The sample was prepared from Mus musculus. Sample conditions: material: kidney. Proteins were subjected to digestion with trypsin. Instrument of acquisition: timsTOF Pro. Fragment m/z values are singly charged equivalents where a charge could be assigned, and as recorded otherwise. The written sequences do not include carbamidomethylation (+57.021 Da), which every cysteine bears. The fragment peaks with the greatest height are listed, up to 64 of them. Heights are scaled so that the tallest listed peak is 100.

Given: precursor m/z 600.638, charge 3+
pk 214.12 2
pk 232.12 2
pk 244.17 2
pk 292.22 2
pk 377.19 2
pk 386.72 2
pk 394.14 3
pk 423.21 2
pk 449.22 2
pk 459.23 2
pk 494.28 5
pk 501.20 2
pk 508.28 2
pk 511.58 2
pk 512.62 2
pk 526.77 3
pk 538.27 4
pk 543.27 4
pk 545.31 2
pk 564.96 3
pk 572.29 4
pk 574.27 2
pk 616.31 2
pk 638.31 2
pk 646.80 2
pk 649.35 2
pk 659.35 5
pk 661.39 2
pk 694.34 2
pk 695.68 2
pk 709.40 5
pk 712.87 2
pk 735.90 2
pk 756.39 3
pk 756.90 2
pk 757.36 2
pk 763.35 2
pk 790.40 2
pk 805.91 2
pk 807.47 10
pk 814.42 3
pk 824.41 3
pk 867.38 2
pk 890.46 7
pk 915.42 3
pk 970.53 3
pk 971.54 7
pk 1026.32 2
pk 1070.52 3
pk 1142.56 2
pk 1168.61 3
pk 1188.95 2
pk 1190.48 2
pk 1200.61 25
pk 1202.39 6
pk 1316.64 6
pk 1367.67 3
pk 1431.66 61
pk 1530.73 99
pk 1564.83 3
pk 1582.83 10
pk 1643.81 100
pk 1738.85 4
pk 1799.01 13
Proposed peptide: GVIVDK[+86.0368]DFSHPQM[+15.9949]PK
Estimated confidence: very likely, 85%
Modifications: hydroxyisobutyrylation on K6 and oxidation on M13; Molecular formula: C80H126N20O25S; Monoisotopic mass: 1798.8924 Da; Intensity explained: 58%; Bond coverage: 7 of 14; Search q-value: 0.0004; Source protein: T-complex protein 1 subunit epsilon (Cct5, P80316); Location: 227-241; Residues the ladder does not order: G1-V2, K6-S9, P11-M13, P14-K15
Fragment assignments:
ion	m/z
y2	244.17
y6++	377.19
y5	616.31
y12-NH3++	757.36
y10	1316.64
y11	1431.66
y12	1530.73
y13	1643.81